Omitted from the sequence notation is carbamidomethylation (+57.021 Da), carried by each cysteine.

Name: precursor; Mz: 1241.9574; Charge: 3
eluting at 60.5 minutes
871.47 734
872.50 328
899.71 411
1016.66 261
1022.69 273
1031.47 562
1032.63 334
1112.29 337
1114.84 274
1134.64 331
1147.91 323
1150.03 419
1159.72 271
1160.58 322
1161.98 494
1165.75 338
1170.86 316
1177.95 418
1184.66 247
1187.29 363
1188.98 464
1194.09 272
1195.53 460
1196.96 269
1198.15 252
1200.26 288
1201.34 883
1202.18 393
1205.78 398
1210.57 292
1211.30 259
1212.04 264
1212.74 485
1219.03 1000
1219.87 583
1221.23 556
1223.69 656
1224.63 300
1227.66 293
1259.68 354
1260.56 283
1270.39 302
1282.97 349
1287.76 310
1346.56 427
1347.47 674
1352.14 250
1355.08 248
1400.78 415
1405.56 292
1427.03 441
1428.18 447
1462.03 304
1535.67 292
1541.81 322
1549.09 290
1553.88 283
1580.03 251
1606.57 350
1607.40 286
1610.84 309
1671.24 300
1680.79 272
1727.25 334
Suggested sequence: FKDLGEEHFKGLVLIAFSQ(+0.98)YLQQCPFDEHVK (0.50); FKDLGEEHFKGLVLIAFSQYLQ(+0.98)QCPFDEHVK (0.10); FKDLGEEHFKGLVLIAFSQYLQQ(+0.98)CPFDEHVK (0.10)
The doubt is over which residue is modified.
Observed mass: 3722.850 Da
Matched peaks (top candidate):
871.47 734 y7
872.50 328 y7 isotope
899.71 411 b16^2
1016.66 261 b18^2
1022.69 273 ?
1031.47 562 y8
1032.63 334 y8 isotope
1112.29 337 ?
1114.84 274 b28^3
1134.64 331 ?
1147.91 323 ?
1150.03 419 ?
1159.72 271 y9
1160.58 322 b29^3
1161.98 494 y19^2
1165.75 338 ?
1170.86 316 ?
1177.95 418 ?
1184.66 247 ?
1187.29 363 ?
1188.98 464 ?
1194.09 272 ?
1195.53 460 ?
1196.96 269 ?
1198.15 252 ?
1200.26 288 ?
1201.34 883 ?
1202.18 393 ?
1205.78 398 ?
1210.57 292 ?
1211.30 259 ?
1212.04 264 ?
1212.74 485 ?
1219.03 1000 y20^2 or b21^2
1219.87 583 ?
1221.23 556 ?
1223.69 656 ?
1224.63 300 ?
1227.66 293 ?
1259.68 354 ?
1260.56 283 ?
1270.39 302 ?
1282.97 349 ?
1287.76 310 y10
1346.56 427 ?
1347.47 674 b23^2
1352.14 250 ?
1355.08 248 ?
1400.78 415 y11
1405.56 292 ?
1427.03 441 ?
1428.18 447 ?
1462.03 304 ?
1535.67 292 ?
1541.81 322 ?
1549.09 290 ?
1553.88 283 ?
1580.03 251 ?
1606.57 350 ?
1607.40 286 ?
1610.84 309 y27^2
1671.24 300 b28^2
1680.79 272 ?
1727.25 334 ?

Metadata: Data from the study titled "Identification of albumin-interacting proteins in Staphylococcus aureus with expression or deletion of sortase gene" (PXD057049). Taxonomy: Staphylococcus aureus. Sample conditions: genotype: wild type; treatment: albumin bait; extract: albumin pull-down. Protease used: trypsin. Acquisition: CID on LTQ Orbitrap Elite. Fragment tolerance: 0.5 m/z.